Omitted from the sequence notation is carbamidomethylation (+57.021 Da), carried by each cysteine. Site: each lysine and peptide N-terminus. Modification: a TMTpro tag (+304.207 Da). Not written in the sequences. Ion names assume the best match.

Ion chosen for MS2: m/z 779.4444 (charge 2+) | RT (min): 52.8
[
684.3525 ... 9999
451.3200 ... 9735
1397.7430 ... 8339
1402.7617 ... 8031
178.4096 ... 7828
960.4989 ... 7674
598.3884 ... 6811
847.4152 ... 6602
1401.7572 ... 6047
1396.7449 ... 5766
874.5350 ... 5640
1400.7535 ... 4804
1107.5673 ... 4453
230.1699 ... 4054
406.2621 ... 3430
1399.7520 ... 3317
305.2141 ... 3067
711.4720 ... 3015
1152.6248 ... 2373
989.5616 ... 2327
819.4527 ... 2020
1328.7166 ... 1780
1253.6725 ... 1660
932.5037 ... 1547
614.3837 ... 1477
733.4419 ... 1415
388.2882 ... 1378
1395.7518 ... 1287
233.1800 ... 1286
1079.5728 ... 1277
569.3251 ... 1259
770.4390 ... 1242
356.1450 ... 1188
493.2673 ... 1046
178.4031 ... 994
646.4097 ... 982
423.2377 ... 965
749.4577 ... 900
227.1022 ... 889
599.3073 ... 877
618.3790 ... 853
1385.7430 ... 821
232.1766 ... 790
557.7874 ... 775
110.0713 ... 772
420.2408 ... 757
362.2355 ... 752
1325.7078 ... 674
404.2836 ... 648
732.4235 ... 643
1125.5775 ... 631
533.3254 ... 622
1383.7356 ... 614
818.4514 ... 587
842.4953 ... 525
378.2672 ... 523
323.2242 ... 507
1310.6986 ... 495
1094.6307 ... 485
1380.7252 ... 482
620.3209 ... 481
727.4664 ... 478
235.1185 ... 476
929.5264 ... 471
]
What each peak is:
ion	m/z
y1 +K	451.3200
y2 +F	598.3884
y3 +L	711.4720
y4 +Y	874.5350
y5 +D	989.5616
y6 +Y	1152.6248
b1 +T	406.2621
b2 +Y	569.3251
b3 +D	684.3525
b4 +Y	847.4152
b5 +L	960.4989
b6 +F	1107.5673
a1	378.2672
a5	932.5037
a6	1079.5728
parent-H2O(2+)	770.4390
whole tag	305.2141
Proposed peptides:
1) TYDYLFK (0.99)
Mods: only the fixed ones
Formula: C63[13C]14H114N10[15N]4O19
Bonds covered: 6 of 6
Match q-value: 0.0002
Observed mass: 1556.874 Da
Order taken from the database: none

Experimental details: Organism of origin: Homo sapiens. Sample details: strain: HCT116; material: cell lysate; extract: soluble fraction after 48-58 °C heat gradient; multiplexed treatments: water control, O-acetyl-ADP-ribose, ADP-ribose, nicotinamide, NAD, AMP (1 mM each). Peptides were produced with trypsin as the protease. Fragmentation was carried out by HCD, with Orbitrap Fusion Lumos as the instrument.